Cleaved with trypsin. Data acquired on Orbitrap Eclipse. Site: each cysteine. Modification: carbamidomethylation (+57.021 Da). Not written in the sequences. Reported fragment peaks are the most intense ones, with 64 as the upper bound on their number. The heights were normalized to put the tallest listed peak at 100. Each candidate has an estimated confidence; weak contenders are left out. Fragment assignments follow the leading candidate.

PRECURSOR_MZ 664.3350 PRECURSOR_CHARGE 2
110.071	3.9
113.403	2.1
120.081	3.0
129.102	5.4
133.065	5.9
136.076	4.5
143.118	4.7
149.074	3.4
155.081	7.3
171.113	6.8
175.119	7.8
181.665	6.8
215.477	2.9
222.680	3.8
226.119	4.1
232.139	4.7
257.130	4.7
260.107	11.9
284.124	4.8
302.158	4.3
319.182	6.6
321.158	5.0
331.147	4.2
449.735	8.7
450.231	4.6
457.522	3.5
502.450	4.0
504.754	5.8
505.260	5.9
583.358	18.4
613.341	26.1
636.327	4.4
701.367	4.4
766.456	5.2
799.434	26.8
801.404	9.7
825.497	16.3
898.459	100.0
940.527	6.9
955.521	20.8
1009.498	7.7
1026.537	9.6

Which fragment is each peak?
175.12 y1 +R | 232.14 y2 +G | 613.34 y6 | 801.40 y8 +GM | 898.46 y9 +P | 449.74 y9^2+ | 171.11 b2 +VA | 1009.50 y10-NH3 | 143.12 a2 | 155.08 internal PG | 226.12 internal QP | 260.11 internal MQ

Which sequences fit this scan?
VAMQPGMPQGVGR - 99%